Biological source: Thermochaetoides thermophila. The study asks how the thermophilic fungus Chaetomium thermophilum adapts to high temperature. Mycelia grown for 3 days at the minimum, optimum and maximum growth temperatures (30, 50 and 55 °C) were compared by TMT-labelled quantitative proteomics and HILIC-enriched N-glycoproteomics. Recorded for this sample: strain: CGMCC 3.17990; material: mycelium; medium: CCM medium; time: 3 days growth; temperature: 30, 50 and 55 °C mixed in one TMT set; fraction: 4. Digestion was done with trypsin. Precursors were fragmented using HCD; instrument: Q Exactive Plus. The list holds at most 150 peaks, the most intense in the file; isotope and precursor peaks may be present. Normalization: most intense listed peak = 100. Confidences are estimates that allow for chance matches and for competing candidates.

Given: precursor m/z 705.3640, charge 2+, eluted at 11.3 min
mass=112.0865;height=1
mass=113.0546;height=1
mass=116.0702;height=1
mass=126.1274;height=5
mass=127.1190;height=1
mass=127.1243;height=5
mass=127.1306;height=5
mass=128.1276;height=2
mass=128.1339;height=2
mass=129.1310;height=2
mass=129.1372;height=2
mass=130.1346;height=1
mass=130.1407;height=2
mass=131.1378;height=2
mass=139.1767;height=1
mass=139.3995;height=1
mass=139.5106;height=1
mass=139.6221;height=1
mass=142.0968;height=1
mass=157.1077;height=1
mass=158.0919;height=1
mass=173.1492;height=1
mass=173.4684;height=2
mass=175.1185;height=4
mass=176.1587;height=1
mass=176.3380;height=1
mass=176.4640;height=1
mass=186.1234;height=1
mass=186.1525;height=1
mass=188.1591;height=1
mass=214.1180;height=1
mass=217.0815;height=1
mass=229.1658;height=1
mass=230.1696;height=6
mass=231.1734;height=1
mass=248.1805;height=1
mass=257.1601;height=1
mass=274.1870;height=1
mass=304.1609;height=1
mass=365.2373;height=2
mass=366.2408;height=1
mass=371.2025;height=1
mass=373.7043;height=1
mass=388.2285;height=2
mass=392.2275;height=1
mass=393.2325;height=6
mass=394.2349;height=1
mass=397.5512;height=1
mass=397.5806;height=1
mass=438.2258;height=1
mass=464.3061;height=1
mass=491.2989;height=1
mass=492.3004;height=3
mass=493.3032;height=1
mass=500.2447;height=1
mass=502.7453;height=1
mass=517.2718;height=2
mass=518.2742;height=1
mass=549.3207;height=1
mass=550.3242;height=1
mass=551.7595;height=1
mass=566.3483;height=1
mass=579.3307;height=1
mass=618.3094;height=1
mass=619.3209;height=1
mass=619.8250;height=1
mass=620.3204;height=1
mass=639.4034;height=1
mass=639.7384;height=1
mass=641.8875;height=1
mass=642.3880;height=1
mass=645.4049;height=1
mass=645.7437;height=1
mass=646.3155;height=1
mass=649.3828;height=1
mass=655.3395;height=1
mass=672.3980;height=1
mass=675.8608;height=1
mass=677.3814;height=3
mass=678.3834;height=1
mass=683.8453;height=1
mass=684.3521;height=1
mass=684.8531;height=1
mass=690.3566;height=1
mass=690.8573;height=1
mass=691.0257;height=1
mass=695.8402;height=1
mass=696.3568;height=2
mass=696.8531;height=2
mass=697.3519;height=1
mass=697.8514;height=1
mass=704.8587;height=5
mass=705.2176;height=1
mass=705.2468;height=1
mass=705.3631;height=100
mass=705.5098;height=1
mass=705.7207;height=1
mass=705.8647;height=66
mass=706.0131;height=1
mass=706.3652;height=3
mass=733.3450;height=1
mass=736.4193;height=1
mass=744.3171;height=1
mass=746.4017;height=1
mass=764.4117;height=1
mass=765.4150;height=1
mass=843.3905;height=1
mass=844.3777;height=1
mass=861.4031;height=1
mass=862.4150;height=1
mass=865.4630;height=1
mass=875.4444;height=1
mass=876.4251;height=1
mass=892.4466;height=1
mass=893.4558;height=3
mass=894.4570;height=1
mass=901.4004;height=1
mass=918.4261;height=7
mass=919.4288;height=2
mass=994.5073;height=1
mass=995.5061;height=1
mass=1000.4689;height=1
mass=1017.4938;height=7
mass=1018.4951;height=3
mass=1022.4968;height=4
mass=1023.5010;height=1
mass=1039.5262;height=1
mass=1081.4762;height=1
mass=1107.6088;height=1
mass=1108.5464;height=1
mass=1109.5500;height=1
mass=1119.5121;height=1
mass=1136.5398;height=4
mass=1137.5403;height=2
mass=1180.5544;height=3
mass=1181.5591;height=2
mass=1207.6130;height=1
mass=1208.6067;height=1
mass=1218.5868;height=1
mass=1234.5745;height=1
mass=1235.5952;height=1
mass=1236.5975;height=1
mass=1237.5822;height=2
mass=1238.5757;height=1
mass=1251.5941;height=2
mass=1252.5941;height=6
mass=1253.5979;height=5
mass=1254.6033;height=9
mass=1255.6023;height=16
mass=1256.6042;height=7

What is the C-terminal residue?
Arginine, i.e. R.

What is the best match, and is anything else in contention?
[TMT6plex]-YVGQSEENVR
Match probability: 99%

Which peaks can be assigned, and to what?
* 705.3631 = precursor(2+)
* 705.8647 = precursor(2+) 13C
* 1017.4938 = y9
* 918.4261 = y8
* 393.2325 = b1
* 230.1696 = intact tag
* 127.1306 = tag reporter
* 126.1274 = tag reporter
* 127.1243 = tag reporter
* 175.1185 = y1
* 1136.5398 = b8
* 1022.4968 = b7
* 893.4558 = b6
* 1018.4951 = y9 13C
* 677.3814 = b4
* 492.3004 = b2
* 706.3652 = precursor(2+) 13C2
* 696.8531 = precursor-17(2+)
* 365.2373 = a1
* 388.2285 = y3
* 129.1372 = tag reporter
* 919.4288 = y8 13C
* 517.2718 = y4
* 696.3568 = precursor-18(2+)
* 128.1276 = tag reporter
* 128.1339 = tag reporter
* 1137.5403 = b8 13C
* 131.1378 = tag reporter
* 129.1310 = tag reporter
* 130.1407 = tag reporter
* 764.4117 = b5
* 1023.5010 = b7 13C
* 733.3450 = y6
* 549.3207 = b3
* 371.2025 = y3-17
* 894.4570 = b6 13C
* 697.3519 = precursor-17(2+) 13C
* 158.0919 = y1-17
* 464.3061 = a2
* 865.4630 = a6
* 861.4031 = y7
* 994.5073 = a7
* 649.3828 = a4
* 274.1870 = y2
* 394.2349 = b1 13C
* 257.1601 = y2-17
* 1108.5464 = a8
* 493.3032 = b2 13C
* 678.3834 = b4 13C
* 646.3155 = y5
* 217.0815 = int. SE
* 746.4017 = b5-18
* 995.5061 = a7 13C
* 765.4150 = b5 13C
* 231.1734 = intact tag 13C
* 214.1180 = int. NV
* 901.4004 = y8-17
* 112.0865 = R-17 immonium
* 875.4444 = b6-18
* 366.2408 = a1 13C
* 518.2742 = y4 13C
* 1000.4689 = y9-17
* 697.8514 = precursor-17(2+) 13C2
* 844.3777 = y7-17
* 843.3905 = y7-18
* 1119.5121 = b8-17
* 1109.5500 = a8 13C
* 550.3242 = b3 13C
* 1218.5868 = b9-17
* 876.4251 = b6-17
* 157.1077 = y1-18
* 186.1234 = int. NV-28
* 736.4193 = a5
* 130.1346 = tag reporter
* 127.1190 = tag reporter
* 500.2447 = y4-17

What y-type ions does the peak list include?
y1, y2, y3, y4, y5, y6, y7, y8 and y9.

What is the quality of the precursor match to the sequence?
The m/z calculates to 705.3648, so the error is -1.1 ppm.

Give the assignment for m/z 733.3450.
It is y6 at m/z 733.3450: the last 6 residues (SEENVR), charge 1+.

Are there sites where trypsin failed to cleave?
No missed cleavages.